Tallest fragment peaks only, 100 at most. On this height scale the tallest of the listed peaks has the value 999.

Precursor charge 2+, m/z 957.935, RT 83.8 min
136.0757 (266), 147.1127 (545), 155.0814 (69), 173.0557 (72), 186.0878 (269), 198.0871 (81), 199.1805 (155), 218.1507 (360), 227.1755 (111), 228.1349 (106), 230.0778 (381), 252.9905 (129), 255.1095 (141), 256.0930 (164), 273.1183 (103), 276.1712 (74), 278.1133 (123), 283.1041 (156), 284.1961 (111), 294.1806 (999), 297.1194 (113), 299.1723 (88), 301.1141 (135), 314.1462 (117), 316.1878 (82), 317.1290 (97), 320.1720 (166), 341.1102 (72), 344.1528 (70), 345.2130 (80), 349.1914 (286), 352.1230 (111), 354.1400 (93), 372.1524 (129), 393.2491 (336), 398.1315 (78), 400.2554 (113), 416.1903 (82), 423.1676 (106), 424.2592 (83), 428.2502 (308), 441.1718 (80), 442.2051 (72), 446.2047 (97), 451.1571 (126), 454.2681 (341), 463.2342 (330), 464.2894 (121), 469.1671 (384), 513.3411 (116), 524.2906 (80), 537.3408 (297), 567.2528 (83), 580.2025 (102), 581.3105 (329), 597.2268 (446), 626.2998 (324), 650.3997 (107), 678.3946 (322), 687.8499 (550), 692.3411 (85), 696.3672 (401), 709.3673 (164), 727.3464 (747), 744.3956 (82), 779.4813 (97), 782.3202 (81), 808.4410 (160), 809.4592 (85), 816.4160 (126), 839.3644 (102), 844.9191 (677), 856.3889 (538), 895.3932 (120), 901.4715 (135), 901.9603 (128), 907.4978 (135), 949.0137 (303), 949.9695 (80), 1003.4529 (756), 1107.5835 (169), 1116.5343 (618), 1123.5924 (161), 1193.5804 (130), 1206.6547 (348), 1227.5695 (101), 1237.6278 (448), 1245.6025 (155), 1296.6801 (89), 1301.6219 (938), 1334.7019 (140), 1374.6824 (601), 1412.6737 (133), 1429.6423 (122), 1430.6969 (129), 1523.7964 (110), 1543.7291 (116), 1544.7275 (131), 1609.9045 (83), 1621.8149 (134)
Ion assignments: immonium Y (136.0757), y1 (147.1127), b2 (173.0557), y2 (218.1507), b3 (230.0778), a4 (273.1183), b4-H2O (283.1041), int GQL (299.1723), b4 (301.1141), int ANQ (314.1462), int NMA (317.1290), y3 (349.1914), b5-H2O (354.1400), b5 (372.1524), y4-NH3 (446.2047), y4 (463.2342), b6-NH3 (469.1671), b7-NH3 (597.2268), y5 (626.2998), y6 (727.3464), y7-NH3 (839.3644), y7 (856.3889), b10-NH3 (895.3932), y8 (1003.4529), y9 (1116.5343), y10-NH3 (1227.5695), y11 (1301.6219), y13 (1543.7291), y13 isotope (1544.7275)
Top hit: GDGAANQGQLFETYNMAK
Conf.: 0.99
Modified residues: none; Theoretical neutral mass: 1913.8578 Da; Backbone bonds with an ion: 14 of 17; Protein match: Pyruvate dehydrogenase E1 component subunit alpha (NEMVEDRAFT_v1g233533, A7SRY1); Organism: Nematostella vectensis; Specificity: one end was not made by the enzyme

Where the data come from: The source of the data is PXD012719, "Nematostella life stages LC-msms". The sample under study is from Nematostella vectensis. The proteins underwent trypsin digestion. Fragmentation by HCD; spectra measured on Q Exactive.